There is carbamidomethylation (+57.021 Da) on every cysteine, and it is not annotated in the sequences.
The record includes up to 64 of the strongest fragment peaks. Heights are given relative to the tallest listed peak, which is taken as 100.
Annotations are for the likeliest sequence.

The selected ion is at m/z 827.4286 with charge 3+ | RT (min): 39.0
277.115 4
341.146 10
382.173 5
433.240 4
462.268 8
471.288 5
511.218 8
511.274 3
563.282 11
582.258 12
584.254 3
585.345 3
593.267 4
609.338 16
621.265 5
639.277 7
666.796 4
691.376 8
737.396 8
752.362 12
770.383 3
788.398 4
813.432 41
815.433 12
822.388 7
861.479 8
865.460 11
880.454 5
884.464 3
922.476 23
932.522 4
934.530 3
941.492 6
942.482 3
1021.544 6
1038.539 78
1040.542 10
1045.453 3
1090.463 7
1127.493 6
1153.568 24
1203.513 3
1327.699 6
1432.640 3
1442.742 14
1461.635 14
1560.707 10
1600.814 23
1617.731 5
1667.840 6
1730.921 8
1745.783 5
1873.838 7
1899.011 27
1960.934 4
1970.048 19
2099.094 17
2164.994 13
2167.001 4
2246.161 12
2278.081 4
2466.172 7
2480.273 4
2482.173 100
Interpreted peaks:
| m/z | ion |
|---|---|
| 471.288 | y4 |
| 813.432 | y7 +PMN |
| 884.464 | y8 +A |
| 941.492 | y9 +G |
| 1038.539 | y10 +P |
| 1153.568 | y11 +D |
| 1600.814 | y16 |
| 1899.011 | y19 +GIK |
| 1970.048 | y20 +A |
| 2099.094 | y21 +E |
| 2246.161 | y22 +F |
| 382.173 | b3 +SFF |
| 511.218 | b4 +E |
| 582.258 | b5 +A |
| 639.277 | b6 +G |
| 752.362 | b7 +I |
| 880.454 | b8 +K |
| 1327.699 | b13 |
| 1442.742 | b14 +D |
| 1667.840 | b17 +PGA |
| 621.265 | b6-H2O |
| 2480.273 | precursor |
| 341.146 | internal DPGA |
| 563.282 | internal PPPGVD |
Top hit: SFFEAGIKPPPGVDPGAPMNPNLK
Confidence: 99%
Theoretical neutral mass: 2479.2570 Da; Precursor mass error: +2.8 ppm; Share of listed intensity explained: 50%; Backbone bonds with an ion: 13 of 23; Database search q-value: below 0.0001; Organism: Caulobacter vibrioides; Order not shown by the fragments: S1-F2, P9-V13, P18-N20, P21-K24
Another precursor seems to contribute: FGIGM[Oxidation]NTDHTLEEVGQQFSVTR, 3+, precursor 828.06. Ions: y4 462.268, y5 609.338, y6 737.396, y8 922.476, y9 1021.544, b10 1090.463, b13 1461.635, b14 1560.707, b16 1745.783, b17 1873.838, y17 1960.934, y19 2164.994, y20 2278.081

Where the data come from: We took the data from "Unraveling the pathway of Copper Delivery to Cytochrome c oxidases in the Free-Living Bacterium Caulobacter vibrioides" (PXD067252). Species: Caulobacter vibrioides NA1000. The protease used was trypsin. Tandem mass spectra were obtained on timsTOF Pro.